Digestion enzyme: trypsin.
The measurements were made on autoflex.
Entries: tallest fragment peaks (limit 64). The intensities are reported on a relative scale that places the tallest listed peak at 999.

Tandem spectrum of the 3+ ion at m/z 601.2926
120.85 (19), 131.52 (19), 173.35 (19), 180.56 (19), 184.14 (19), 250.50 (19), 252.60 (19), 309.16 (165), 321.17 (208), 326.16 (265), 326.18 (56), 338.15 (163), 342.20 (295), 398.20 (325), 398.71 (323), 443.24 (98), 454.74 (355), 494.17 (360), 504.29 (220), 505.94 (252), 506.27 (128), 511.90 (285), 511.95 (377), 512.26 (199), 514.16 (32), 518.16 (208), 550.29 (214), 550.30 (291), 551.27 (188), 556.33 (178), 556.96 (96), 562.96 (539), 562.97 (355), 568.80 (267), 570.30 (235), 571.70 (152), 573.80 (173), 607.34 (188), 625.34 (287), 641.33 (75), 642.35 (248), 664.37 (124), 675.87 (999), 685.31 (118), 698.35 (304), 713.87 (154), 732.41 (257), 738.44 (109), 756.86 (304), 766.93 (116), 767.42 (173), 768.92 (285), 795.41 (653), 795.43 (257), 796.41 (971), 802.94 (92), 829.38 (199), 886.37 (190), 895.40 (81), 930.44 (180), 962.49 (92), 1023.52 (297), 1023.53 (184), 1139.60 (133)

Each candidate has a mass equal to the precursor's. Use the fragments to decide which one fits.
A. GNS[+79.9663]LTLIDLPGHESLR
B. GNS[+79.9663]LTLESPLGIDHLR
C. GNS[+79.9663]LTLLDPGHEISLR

A, which is GNS[+79.9663]LTLIDLPGHESLR. The b and y ions that match come to 12 for A, 5 for B and 6 for C.

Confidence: high, 99%
Explained peaks: 675.87 y_12²⁺ | 796.41 b_8-H3PO4 | 795.41 y_7 | 454.74 y_8²⁺ | 398.20 y_7²⁺ | 698.35 y_6 | 1023.52 y_9 | 342.20 internal-LID | 625.34 y_11²⁺ | 568.80 y_10²⁺ | 732.41 y_13²⁺ | 504.29 y_4 | 321.17 y_5²⁺ | 512.26 y_9²⁺ | 766.93 y_14-H3PO4²⁺ | 443.24 internal-TLID | 641.33 y_5